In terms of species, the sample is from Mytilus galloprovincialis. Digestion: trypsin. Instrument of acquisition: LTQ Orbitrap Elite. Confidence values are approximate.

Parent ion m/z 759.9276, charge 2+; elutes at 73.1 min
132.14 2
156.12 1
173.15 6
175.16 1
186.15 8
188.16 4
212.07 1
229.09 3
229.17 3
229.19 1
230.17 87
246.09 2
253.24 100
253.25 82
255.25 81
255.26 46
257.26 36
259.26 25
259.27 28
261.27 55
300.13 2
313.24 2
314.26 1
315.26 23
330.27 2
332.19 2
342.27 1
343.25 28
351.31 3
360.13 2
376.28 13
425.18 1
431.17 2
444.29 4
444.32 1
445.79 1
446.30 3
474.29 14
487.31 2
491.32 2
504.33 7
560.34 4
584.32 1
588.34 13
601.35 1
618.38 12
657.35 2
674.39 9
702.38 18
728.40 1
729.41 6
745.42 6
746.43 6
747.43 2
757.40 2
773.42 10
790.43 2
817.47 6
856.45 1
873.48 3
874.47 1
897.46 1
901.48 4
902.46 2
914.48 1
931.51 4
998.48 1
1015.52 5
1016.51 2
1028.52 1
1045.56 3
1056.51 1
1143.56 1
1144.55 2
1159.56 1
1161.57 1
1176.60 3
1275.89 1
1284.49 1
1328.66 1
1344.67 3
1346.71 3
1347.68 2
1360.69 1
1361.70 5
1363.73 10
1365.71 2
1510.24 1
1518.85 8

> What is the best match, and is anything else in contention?
[TMT6plex]-LMNNAQNQK[TMT6plex] - 99%

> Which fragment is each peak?
230.17 -> cleaved tag, 300.13 -> NNA internal, 315.26 -> a1, 343.25 -> b1, 360.13 -> MNN internal, 376.28 -> y1, 431.17 -> MNNA internal, 446.30 -> a2, 474.29 -> b2, 487.31 -> y2-NH3, 504.33 -> y2, 560.34 -> a3, 588.34 -> b3, 601.35 -> y3-NH3, 618.38 -> y3, 674.39 -> a4, 702.38 -> b4, 729.41 -> y4-NH3, 745.42 -> a5, 746.43 -> y4, 773.42 -> b5, 817.47 -> y5, 873.48 -> a6, 901.48 -> b6, 914.48 -> y6-NH3, 931.51 -> y6, 1015.52 -> b7, 1028.52 -> y7-NH3, 1045.56 -> y7, 1176.60 -> y8, 1518.85 -> parent

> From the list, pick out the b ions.
b1, b2, b3, b4, b5, b6 and b7.

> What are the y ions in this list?
y1, y2, y3, y4, y5, y6, y7 and y8.